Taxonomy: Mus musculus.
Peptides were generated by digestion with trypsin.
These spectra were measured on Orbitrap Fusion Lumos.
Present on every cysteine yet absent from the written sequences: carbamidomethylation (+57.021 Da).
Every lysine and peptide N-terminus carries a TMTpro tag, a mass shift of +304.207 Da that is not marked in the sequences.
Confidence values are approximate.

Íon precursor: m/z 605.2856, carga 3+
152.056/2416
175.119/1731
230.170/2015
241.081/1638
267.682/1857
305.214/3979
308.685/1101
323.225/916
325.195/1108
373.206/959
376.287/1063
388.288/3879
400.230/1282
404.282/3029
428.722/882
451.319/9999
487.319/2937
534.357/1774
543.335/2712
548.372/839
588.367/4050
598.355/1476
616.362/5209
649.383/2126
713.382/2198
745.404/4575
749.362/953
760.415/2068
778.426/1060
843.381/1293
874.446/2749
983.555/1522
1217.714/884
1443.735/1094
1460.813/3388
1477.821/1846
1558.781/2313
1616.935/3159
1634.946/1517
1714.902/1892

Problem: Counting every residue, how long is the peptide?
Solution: 9 residues.

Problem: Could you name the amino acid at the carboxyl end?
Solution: Lysine (K)

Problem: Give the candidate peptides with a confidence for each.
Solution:
1. VT(+79.97)EEEEDM(+15.99)K | 99%

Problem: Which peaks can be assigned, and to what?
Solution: 305.214 is cleaved tag, 376.287 is a1, 404.282 is b1, 451.319 is y1, 487.319 is b2-H3PO4, 534.357 is y2-CH4SO, 598.355 is y2, 616.362 is b3-H3PO4, 649.383 is y3-CH4SO, 713.382 is y3, 745.404 is b4-H3PO4, 778.426 is y4-CH4SO, 843.381 is b4, 874.446 is b5-H3PO4

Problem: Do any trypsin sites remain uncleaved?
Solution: None.

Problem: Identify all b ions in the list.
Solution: b1 and b4.

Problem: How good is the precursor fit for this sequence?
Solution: The theoretical m/z is 605.2856, which gives an error of 0.0 ppm.